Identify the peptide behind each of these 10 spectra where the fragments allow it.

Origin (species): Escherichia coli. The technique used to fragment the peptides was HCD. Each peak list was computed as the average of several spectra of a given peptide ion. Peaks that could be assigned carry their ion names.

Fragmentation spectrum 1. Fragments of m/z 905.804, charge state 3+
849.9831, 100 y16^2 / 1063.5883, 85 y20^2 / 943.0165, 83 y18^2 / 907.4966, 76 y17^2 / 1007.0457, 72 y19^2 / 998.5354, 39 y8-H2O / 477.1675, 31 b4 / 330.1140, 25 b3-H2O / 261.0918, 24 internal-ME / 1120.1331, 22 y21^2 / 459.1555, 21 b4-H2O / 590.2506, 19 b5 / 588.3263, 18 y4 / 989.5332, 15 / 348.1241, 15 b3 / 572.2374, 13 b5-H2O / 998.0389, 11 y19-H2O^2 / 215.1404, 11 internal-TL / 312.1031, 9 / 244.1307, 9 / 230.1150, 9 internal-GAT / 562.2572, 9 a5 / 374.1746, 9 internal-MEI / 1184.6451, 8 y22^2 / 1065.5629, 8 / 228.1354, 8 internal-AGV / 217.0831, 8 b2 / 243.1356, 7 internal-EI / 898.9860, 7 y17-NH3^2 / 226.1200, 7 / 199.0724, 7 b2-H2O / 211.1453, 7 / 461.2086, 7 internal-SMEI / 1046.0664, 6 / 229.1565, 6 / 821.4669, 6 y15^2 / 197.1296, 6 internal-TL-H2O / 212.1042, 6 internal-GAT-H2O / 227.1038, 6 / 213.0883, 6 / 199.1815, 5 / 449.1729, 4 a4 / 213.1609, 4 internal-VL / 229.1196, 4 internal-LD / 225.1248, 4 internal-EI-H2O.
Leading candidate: ESMEIIQAN(deam)GATLAGVLISLDRQER
Confidence: 90%
Also possible: none found
Monoisotopic mass: 2714.3909 Da
Bond coverage: 10 of 24
Taxon: Escherichia coli

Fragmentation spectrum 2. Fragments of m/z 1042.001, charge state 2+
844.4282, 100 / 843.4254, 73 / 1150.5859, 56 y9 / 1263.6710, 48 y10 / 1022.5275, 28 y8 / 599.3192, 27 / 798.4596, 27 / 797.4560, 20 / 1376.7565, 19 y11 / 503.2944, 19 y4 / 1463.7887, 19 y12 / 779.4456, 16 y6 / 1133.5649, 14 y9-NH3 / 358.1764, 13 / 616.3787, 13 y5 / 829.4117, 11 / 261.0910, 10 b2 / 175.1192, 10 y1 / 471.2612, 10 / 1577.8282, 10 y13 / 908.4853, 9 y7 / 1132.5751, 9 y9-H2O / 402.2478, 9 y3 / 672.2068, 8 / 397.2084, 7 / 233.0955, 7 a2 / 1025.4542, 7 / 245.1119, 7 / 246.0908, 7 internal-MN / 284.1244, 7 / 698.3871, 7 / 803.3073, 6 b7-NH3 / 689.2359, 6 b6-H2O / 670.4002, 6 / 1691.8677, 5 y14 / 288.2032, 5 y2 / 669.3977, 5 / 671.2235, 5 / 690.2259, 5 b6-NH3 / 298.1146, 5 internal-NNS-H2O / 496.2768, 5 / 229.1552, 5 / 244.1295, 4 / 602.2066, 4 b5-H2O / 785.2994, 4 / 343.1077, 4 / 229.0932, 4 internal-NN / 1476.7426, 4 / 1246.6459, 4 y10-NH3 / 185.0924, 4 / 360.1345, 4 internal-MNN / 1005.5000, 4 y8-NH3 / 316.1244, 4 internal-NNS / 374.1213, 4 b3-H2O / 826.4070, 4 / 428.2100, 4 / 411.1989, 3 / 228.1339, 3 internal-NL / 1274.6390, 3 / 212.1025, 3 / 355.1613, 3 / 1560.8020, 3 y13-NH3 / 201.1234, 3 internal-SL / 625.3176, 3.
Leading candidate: EMMNNSLIQNEYLTNLR
Confidence: 99%
Also possible: none found
Monoisotopic mass: 2081.9874 Da
Bond coverage: 15 of 16

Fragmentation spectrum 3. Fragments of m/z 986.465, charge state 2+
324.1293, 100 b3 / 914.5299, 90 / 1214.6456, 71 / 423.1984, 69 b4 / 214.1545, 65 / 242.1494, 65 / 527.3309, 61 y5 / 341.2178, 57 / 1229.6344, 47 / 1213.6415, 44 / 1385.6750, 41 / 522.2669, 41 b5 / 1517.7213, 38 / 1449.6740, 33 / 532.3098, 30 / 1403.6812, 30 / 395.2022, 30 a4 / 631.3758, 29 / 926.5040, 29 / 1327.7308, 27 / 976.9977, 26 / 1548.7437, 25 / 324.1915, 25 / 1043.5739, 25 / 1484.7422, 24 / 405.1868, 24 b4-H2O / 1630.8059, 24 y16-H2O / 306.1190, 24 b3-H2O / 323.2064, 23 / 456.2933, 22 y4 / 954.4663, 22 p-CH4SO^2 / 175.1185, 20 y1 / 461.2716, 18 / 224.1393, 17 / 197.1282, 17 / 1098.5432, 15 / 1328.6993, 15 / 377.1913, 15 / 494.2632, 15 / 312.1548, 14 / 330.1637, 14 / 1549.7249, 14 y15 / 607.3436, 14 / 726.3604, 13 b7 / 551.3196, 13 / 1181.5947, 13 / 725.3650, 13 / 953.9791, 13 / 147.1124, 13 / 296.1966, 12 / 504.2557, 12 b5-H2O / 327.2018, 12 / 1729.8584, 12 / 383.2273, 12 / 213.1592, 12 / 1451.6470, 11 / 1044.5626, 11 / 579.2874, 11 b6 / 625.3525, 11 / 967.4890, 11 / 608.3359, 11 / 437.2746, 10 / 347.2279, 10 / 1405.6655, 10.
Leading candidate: EGHVVGFM(ox)GDGIN(deam)DAPALR
Confidence: 90%
Also possible: none found
Monoisotopic mass: 1970.9156 Da
Bond coverage: 8 of 18
Taxon: Escherichia coli

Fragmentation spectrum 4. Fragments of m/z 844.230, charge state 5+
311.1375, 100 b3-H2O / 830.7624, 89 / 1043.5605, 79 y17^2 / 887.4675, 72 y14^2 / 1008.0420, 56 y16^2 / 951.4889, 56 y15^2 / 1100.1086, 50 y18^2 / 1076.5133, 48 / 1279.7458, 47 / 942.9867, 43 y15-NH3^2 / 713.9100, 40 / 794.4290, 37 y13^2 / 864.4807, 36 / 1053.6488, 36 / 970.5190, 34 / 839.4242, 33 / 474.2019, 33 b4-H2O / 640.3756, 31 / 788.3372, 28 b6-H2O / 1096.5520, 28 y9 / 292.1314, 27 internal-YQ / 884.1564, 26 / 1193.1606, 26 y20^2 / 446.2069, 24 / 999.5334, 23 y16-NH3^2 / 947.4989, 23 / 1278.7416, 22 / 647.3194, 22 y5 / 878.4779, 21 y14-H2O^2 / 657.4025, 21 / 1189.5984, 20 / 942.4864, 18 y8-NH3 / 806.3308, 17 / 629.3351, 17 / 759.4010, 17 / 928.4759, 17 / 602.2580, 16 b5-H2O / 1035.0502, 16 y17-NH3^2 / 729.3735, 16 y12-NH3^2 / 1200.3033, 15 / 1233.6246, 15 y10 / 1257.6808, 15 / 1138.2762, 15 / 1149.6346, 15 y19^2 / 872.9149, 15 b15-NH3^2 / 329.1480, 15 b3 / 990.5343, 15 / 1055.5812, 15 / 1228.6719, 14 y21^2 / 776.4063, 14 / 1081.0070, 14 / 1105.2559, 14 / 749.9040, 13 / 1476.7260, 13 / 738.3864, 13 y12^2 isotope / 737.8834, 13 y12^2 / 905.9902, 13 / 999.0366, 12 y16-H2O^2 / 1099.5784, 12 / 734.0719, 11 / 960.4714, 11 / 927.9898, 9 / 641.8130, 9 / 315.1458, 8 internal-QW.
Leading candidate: EQAYQWVEEGKIDNAASVIALQWLQLHHQALKNEWA
Confidence: 90%
Also possible: none found
Monoisotopic mass: 4216.1130 Da
Bond coverage: 14 of 35
Taxon: Escherichia coli

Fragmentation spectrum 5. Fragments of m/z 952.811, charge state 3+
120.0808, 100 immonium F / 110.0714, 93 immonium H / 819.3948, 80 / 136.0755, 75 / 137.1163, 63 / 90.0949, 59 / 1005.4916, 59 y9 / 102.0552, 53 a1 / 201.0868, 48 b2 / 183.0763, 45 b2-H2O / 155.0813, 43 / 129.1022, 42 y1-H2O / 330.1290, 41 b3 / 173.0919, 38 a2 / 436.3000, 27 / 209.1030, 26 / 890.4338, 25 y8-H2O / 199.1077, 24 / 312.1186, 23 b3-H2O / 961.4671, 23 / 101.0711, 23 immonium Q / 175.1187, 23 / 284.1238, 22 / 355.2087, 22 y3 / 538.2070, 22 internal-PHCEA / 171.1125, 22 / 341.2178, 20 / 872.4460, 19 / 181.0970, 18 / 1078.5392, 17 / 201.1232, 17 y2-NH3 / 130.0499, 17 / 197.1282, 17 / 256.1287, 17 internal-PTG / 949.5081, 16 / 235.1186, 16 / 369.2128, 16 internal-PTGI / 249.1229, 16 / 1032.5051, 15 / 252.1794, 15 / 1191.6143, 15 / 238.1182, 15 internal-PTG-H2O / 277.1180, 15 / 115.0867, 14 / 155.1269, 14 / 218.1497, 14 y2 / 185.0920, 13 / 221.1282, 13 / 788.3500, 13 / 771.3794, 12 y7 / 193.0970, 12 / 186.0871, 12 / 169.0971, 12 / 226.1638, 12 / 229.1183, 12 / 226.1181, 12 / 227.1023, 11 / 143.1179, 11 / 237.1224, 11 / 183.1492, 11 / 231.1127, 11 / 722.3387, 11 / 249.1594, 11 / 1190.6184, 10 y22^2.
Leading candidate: EAEFPTGIMLEQHAIAIPHCEAIHAK
Confidence: 90%
Also possible: none found
Monoisotopic mass: 2855.4099 Da
Bond coverage: 7 of 25
Taxon: Escherichia coli

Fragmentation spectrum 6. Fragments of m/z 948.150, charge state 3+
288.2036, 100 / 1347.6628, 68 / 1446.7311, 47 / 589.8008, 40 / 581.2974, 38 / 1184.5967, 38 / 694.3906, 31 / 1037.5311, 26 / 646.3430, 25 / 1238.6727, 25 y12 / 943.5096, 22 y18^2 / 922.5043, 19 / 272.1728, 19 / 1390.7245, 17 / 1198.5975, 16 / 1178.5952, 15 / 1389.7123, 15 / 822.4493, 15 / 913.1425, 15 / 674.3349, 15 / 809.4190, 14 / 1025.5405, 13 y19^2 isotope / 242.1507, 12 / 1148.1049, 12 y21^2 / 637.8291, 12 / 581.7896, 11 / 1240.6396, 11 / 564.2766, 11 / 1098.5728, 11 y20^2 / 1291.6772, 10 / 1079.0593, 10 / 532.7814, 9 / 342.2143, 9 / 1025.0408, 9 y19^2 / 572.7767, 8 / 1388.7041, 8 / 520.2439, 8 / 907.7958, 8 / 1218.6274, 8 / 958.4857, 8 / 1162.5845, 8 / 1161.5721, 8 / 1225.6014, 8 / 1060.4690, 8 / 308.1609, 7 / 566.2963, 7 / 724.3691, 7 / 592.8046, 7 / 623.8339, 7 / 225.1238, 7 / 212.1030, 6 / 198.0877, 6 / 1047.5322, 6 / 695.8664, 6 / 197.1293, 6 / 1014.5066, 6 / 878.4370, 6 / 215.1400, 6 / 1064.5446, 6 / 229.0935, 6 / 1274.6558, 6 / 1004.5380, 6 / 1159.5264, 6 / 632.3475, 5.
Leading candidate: EGDFVVFYPGEVHKPLC(cam)AVGAPAQVR
Confidence: 60%
Also possible: none found

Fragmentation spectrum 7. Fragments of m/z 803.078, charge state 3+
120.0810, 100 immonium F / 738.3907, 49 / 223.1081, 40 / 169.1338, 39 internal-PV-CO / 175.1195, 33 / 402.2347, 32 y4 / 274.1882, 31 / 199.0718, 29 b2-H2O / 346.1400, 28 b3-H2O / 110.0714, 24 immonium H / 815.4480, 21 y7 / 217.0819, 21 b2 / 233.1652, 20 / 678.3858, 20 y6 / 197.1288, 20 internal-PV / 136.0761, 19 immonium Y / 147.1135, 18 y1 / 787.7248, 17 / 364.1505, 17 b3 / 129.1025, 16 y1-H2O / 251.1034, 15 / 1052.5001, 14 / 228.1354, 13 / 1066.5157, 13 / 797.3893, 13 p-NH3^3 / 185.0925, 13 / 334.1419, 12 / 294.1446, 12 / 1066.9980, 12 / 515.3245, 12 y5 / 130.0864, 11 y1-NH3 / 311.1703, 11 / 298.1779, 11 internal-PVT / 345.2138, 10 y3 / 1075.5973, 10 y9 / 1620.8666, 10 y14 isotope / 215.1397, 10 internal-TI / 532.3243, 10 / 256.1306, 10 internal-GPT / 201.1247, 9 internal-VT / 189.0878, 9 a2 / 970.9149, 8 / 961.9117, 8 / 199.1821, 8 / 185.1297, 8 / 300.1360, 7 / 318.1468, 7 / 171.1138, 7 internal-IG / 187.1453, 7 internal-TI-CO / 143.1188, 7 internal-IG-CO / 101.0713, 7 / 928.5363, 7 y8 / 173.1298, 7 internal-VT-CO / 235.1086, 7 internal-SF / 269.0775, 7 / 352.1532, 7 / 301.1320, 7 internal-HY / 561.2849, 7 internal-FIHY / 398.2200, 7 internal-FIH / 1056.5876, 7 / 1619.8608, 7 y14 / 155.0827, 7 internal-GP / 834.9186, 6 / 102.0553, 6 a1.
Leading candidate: ESFIN(deam)PVTNDTIFIHYIGPTK
Confidence: 70%
Also possible: ESFINPVTN(deam)DTIFIHYIGPTK (30%)
Positional isomers that this scan does not fully resolve.
Taxon: Escherichia coli

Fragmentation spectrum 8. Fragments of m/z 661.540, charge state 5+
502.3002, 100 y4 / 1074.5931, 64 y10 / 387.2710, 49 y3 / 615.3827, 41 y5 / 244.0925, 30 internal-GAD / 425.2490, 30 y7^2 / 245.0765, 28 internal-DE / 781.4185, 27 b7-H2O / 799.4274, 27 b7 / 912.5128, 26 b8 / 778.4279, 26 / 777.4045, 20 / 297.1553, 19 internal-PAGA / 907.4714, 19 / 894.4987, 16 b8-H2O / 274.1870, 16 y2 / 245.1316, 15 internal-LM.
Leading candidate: EAIRESLLDEAQGADC(cam)LMVKPAGAYLDIVR
Confidence: 90%
Also possible: none found
Monoisotopic mass: 3302.6639 Da
Bond coverage: 8 of 29
Taxon: Escherichia coli

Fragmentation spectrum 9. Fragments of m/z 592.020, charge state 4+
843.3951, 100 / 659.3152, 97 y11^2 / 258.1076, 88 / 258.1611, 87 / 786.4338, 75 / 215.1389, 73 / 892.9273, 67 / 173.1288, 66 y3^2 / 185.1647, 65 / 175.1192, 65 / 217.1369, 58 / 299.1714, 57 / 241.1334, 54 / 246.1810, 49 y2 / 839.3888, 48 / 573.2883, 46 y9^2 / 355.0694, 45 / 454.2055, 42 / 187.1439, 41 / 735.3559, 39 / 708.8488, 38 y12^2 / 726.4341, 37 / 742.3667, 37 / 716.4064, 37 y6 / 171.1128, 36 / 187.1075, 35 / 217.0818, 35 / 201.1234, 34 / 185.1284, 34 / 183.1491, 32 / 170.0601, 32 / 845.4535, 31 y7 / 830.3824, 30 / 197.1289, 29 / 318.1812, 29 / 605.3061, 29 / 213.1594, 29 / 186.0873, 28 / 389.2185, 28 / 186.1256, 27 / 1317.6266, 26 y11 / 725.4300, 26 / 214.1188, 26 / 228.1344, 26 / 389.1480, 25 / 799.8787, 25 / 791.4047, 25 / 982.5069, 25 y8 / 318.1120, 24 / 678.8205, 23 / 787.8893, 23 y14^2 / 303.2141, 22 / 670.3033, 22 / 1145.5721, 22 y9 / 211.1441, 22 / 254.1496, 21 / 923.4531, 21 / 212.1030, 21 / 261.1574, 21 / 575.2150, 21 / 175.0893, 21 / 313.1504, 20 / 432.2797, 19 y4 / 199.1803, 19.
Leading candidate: EADAMIC(cam)GTVGDYHEHFSVVK
Confidence: 99%
Also possible: none found
Monoisotopic mass: 2364.0515 Da
Bond coverage: 10 of 20
Taxon: Escherichia coli

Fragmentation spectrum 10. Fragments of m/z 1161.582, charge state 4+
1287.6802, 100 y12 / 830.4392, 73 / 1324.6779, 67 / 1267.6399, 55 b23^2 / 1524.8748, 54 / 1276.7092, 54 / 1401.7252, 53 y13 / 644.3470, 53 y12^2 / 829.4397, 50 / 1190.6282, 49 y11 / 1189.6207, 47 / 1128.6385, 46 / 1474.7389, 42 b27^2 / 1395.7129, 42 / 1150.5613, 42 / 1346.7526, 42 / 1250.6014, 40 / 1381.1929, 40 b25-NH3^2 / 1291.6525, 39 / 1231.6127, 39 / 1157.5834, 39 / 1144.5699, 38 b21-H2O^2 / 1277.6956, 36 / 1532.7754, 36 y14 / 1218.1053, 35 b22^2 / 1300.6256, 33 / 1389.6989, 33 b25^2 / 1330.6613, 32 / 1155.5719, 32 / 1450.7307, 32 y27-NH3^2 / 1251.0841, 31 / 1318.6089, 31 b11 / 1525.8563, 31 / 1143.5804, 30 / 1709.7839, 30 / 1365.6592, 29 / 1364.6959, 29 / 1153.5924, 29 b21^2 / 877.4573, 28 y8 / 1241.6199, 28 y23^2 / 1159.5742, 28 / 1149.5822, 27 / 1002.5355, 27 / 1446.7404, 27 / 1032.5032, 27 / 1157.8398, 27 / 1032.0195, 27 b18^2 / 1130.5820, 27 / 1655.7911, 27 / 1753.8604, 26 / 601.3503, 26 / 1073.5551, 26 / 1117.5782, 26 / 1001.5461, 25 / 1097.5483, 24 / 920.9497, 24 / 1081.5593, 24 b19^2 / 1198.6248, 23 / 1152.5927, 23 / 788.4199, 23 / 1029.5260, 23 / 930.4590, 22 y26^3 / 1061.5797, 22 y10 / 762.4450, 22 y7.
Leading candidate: ELDWEKTDGLMPVIVQHAVSGEVLMLGYMNPEALDKTLESGK
Confidence: 90%
Also possible: none found
Monoisotopic mass: 4642.3009 Da
Bond coverage: 16 of 41
Taxon: Escherichia coli